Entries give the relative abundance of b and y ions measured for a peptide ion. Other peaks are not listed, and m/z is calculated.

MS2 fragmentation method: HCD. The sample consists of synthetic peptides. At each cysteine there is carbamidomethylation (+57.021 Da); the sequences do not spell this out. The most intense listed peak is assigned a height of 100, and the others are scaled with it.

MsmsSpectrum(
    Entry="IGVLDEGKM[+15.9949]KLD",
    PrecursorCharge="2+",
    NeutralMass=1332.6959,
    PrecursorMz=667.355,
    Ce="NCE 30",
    moz=[134.045,171.113,247.129,270.181,375.224,383.265,418.713,476.226,498.292,522.259,532.768,544.294,582.302,600.836,610.813,627.335,650.354,707.376,812.451,836.418,951.445,959.487,1064.529,1087.582,1163.598,1220.619],
    h=[2,31,16,100,15,13,4,9,19,11,49,53,31,93,70,6,5,28,9,29,56,7,38,12,4,7],
    assignment=["y1","b2","y2","b3","y3","b4","y7^2+","y8^2+","b5","y4","y9^2+","b10^2+","y10^2+","b11^2+","y11^2+","b6","y5","y6","b8","y7","y8","b9","y9","b10","y10","y11"]
)

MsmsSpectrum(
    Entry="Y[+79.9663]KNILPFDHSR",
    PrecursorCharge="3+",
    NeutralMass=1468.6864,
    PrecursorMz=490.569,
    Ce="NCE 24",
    moz=[175.119,200.109,257.622,262.151,300.133,356.675,372.132,379.683,399.210,405.202,436.225,486.175,514.237,549.788,599.259,661.305,712.343,758.358],
    h=[1,3,2,2,2,5,6,69,9,4,5,6,13,2,79,14,25,100],
    assignment=["y1","y3^2+","y4^2+","y2","b4^2+","b5^2+","b2","y6^2+","y3","b6^2+","y7^2+","b3","y4","y9^2+","b4","y5","b5","y6"]
)

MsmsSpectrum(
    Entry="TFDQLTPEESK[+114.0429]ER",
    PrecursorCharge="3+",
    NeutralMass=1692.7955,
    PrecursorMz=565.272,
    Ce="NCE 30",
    moz=[175.119,249.123,304.162,317.169,364.150,492.209,494.738,545.262,546.299,605.293,633.331,665.833,706.341,723.347,762.374,891.417,988.469,1089.517,1202.601],
    h=[6,18,5,3,8,11,95,17,7,13,29,1,6,2,34,21,100,16,4],
    assignment=["y1","b2","y2","y4^2+","b3","b4","y7^2+","y8^2+","y3","b5","y4","y10^2+","b6","y11^2+","y5","y6","y7","y8","y9"]
)

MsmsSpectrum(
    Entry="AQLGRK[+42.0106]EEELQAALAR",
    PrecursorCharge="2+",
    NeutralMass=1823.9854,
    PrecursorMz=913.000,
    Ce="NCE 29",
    moz=[175.119,200.103,246.156,313.187,359.240,430.277,501.314,526.310,542.275,598.817,629.373,662.846,696.415,698.365,728.399,733.884,742.457,756.910,813.452,825.458,871.500,954.500,1000.542,1083.543,1129.585,1196.627,1299.690,1324.686,1395.723,1466.760,1650.881],
    h=[100,60,21,8,12,10,22,27,10,11,12,44,10,55,9,37,62,12,28,45,61,59,62,76,41,22,62,22,11,13,39],
    assignment=["y1","b2","y2","b3","y3","y4","y5","b5","b9^2+","b10^2+","y6","b11^2+","b6","b12^2+","y12^2+","b13^2+","y7","y13^2+","y14^2+","b7","y8","b8","y9","b9","y10","b10","y11","b11","b12","b13","b15"]
)

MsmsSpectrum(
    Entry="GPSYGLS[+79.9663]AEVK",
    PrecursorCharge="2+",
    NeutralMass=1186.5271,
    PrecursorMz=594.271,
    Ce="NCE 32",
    moz=[147.113,155.081,242.114,246.181,375.224,405.177,446.261,565.760,575.282,613.259,726.343,783.365,946.428,1033.460],
    h=[59,100,98,48,13,9,20,16,6,16,7,59,34,37],
    assignment=["y1","b2","b3","y2","y3","b4","y4","y10^2+","b6","y5","y6","y7","y8","y9"]
)

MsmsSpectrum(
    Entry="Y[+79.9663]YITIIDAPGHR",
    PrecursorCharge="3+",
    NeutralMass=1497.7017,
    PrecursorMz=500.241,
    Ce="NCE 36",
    moz=[175.119,233.630,269.148,312.178,369.199,407.100,466.252,520.184,537.289,621.232,652.316,734.316,765.400],
    h=[50,52,3,8,39,72,100,36,60,42,52,13,14],
    assignment=["y1","y4^2+","y5^2+","y2","y3","b2","y4","b3","y5","b4","y6","b5","y7"]
)

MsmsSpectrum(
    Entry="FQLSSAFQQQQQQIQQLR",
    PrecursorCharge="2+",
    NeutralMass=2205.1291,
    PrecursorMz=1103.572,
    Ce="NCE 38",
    moz=[175.119,276.134,288.203,389.218,416.262,544.320,634.320,657.404,785.463,913.521,1041.580,1169.639,1297.697,1425.756,1572.824,1643.861],
    h=[47,100,24,17,27,57,4,30,21,28,33,32,27,17,17,5],
    assignment=["y1","b2","y2","b3","y3","y4","b6","y5","y6","y7","y8","y9","y10","y11","y12","y13"]
)

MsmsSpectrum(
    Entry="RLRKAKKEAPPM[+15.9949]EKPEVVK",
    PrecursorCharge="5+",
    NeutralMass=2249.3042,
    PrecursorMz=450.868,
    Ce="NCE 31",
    moz=[147.113,173.128,213.650,246.181,251.845,286.176,294.543,337.558,345.250,350.224,358.195,361.237,377.264,390.546,393.588,425.938,441.311,474.292,474.950,488.263,505.833,517.964,536.789,541.351,560.663,571.345,585.315,589.878,620.834,636.028,638.404,669.051,699.440,711.922,776.443,828.483,840.491,1072.571],
    h=[43,8,4,14,1,21,21,15,8,2,3,53,15,26,100,23,18,7,19,4,16,19,44,51,4,45,31,8,4,16,3,15,3,3,4,4,3,3],
    assignment=["y1","y3^2+","b3^2+","y2","b6^3+","y5^2+","b7^3+","b8^3+","y3","y6^2+","y9^3+","b9^3+","b6^2+","y10^3+","b10^3+","b11^3+","b7^2+","y4","b12^3+","y8^2+","b8^2+","b13^3+","y9^2+","b9^2+","b14^3+","y5","y10^2+","b10^2+","y11^2+","b16^3+","b11^2+","b17^3+","y6","b12^2+","b13^2+","y7","b14^2+","y9"]
)

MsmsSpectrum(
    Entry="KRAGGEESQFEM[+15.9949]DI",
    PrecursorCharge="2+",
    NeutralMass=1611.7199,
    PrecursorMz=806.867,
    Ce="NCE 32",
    moz=[132.102,247.129,285.203,356.240,394.164,408.204,413.262,470.283,472.233,545.767,599.326,610.289,670.275,683.806,728.369,741.320,815.401,943.459,1090.528,1219.570],
    h=[20,46,15,5,81,6,6,9,43,51,34,92,12,45,62,97,28,100,61,73],
    assignment=["y1","y2","b2","b3","y3","b8^2+","b4","b5","b9^2+","b10^2+","b6","b11^2+","y5","b12^2+","b7","b13^2+","b8","b9","b10","b11"]
)

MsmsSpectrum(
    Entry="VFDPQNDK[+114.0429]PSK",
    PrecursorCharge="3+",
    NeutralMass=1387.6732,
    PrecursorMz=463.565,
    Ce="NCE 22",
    moz=[147.113,234.145,247.144,287.171,331.198,344.685,362.171,401.706,459.224,465.736,514.262,529.749,571.775,573.336,587.282,645.310,688.362,701.325,802.405,816.352,1027.517],
    h=[4,4,19,3,27,2,14,5,1,2,100,2,93,12,4,46,9,1,15,1,4],
    assignment=["y1","y2","b2","y4^2+","y3","y5^2+","b3","y6^2+","b4","y7^2+","y8^2+","b8^2+","y9^2+","y4","b5","y10^2+","y5","b6","y6","b7","y8"]
)

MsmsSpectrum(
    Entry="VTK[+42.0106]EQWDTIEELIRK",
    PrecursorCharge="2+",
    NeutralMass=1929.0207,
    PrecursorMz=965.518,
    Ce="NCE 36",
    moz=[201.123,303.214,371.229,416.298,500.271,529.382,658.425,787.467,900.551,1001.599,1116.626,1302.705,1430.764,1559.806],
    h=[4,22,8,7,8,30,22,47,25,64,81,100,38,33],
    assignment=["b2","y2","b3","y3","b4","y4","y5","y6","y7","y8","y9","y10","y11","y12"]
)